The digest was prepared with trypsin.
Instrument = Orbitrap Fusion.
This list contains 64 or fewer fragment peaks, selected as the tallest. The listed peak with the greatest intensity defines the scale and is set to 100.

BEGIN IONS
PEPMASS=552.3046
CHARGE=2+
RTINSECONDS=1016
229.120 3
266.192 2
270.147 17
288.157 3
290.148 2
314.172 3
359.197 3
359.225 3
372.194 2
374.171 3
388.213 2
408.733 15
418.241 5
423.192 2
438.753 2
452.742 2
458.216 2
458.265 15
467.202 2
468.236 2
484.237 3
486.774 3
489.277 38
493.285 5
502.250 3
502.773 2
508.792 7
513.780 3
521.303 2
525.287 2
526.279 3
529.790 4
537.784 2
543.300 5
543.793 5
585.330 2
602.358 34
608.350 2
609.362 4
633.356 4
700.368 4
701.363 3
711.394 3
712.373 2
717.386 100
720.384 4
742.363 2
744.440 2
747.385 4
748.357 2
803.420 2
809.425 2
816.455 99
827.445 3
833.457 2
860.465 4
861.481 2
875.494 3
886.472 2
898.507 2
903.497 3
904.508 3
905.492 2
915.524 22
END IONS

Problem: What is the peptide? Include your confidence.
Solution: STVVDIAKDR
Est. probability: 99%

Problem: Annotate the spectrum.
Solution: 290.148 -> y2 | 418.241 -> y3 | 489.277 -> y4 | 602.358 -> y5 | 717.386 -> y6 | 359.197 -> y6^2 | 816.455 -> y7 | 408.733 -> y7^2 | 915.524 -> y8 | 458.265 -> y8^2 | 508.792 -> y9^2 | 288.157 -> b3 | 502.250 -> b5 | 585.330 -> y5-17 | 700.368 -> y6-17 | 898.507 -> y8-17 | 270.147 -> b3-18 | 484.237 -> b5-18 | 543.300 -> precursor-18^2 | 543.793 -> precursor-17^2 | 229.120 -> internal-DI | 314.172 -> internal-VVD

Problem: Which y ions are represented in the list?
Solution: y2, y3, y4, y5, y6, y7, y8 and y9.

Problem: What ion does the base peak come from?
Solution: For m/z 717.386, the assignment is y6: the last 6 residues (DIAKDR), charge 1+.

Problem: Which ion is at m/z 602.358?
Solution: It is y5 at m/z 602.358: the last 5 residues (IAKDR), charge 1+.

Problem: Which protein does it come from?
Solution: TonB-dependent receptor (EH230_09815, A0A437UC40, Flavobacterium columnare), residues 111 to 120 (not unique: other genes encoding it, 3).